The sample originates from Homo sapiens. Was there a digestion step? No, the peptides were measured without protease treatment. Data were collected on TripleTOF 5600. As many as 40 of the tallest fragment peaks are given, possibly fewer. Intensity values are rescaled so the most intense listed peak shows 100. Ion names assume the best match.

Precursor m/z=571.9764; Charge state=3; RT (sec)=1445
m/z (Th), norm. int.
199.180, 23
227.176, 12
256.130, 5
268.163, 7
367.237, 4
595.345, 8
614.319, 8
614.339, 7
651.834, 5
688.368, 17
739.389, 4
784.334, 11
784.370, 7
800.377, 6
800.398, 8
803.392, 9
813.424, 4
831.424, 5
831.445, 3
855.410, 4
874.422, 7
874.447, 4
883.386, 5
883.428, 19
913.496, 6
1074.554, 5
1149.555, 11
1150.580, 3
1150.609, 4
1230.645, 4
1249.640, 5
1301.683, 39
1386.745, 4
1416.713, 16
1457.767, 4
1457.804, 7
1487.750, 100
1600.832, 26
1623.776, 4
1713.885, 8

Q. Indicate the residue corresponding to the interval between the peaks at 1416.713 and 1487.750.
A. The separation is 71.037, consistent with alanine (A) at residue mass 71.037.

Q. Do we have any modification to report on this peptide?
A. No reportable modification.

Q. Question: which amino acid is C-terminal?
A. A = alanine.

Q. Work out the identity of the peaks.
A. 688.368: y6 | 803.392: y7 | 874.422: y8 | 1074.554: y10 | 1230.645: y11 | 1301.683: y12 | 1416.713: y13 | 1487.750: y14 | 1600.832: y15 | 227.176: b2 | 199.180: a2

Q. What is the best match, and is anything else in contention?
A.
  LLADARSLADIAREEA (prob. 0.99)

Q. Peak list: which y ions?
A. y6, y7, y8, y10, y11, y12, y13, y14 and y15.